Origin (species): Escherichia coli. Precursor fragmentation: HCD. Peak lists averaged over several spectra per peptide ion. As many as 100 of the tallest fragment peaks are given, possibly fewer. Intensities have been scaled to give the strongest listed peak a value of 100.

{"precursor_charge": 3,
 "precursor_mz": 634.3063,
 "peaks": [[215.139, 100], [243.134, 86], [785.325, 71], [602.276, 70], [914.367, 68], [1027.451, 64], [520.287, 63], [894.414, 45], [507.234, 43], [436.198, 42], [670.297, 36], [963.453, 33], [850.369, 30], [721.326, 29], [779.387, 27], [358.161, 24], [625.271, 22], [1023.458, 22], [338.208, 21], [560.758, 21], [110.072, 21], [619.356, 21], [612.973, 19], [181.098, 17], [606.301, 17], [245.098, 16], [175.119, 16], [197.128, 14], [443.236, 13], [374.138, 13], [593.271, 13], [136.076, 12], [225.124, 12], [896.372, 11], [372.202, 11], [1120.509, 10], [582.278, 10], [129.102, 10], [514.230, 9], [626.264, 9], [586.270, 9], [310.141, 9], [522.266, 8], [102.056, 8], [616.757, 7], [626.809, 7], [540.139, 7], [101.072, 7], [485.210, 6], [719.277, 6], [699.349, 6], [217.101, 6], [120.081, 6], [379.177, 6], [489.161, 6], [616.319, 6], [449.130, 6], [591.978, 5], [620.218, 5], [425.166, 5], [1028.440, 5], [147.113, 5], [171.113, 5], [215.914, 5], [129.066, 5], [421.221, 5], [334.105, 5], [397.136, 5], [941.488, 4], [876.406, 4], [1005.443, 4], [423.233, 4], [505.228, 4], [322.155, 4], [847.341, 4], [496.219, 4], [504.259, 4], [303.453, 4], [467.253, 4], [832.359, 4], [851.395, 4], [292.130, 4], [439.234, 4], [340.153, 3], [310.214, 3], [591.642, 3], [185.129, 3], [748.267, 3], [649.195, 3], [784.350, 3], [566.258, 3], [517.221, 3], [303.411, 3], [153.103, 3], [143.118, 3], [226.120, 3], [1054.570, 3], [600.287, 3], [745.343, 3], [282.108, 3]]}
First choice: HM[Oxidation]DYGVQINKLM[Oxidation]YTR [90%]
PTMs: oxidation on M2 and oxidation on M12; Molecular formula: C82H129N23O25S2; Monoisotopic mass: 1899.8971 Da; Matched intensity: 10%; Bonds covered: 9 of 14; Organism: Escherichia coli; Residues whose order the peaks leave open: H1-Y4, N9-K10, Y13-T14
Fragment matches:
101.072 → Q immonium
110.072 → H immonium
136.076 → Y immonium
175.119 → y1
282.108 → b4(2+)
421.221 → y3-H2O
439.234 → y3
522.266 → y4-CH4SO
586.270 → y4
593.271 → b10-NH3(2+)
612.973 → p-CH4SO(3+)
620.218 → b5
699.349 → y5
719.277 → b6
847.341 → b7
941.488 → y7
1054.570 → y8